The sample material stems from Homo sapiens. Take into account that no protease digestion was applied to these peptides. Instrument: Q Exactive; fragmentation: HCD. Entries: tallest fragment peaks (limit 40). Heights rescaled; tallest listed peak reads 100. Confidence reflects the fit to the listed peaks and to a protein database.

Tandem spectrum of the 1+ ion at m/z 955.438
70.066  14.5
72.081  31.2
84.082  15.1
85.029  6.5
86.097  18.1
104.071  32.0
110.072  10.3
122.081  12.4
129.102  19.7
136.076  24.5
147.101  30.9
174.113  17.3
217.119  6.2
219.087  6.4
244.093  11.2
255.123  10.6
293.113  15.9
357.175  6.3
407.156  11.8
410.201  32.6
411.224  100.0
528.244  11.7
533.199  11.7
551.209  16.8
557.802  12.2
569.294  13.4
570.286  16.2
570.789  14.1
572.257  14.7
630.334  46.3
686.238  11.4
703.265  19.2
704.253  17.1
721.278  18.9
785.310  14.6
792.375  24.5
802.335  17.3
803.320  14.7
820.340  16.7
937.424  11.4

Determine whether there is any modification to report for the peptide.
None to report.

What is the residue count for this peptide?
Peptide length = 9 residues.

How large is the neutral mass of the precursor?
Take the m/z, subtract 1.00728, multiply what remains by 1, and you get 954.431 Da.

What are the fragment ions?
  72.081 V immonium
  136.076 Y immonium
  293.113 b2
  407.156 b3
  533.199 b5-H2O
  551.209 b5
  721.278 b7-H2O
  792.375 y8
  820.340 b8-H2O
  937.424 parent-H2O

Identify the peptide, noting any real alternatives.
YENGSSTVV
Certainty: confident

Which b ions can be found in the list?
b2, b3 and b5.

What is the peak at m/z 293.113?
That peak, m/z 293.113, is b2: the first 2 residues (YE), charge 1+.

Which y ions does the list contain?
y8.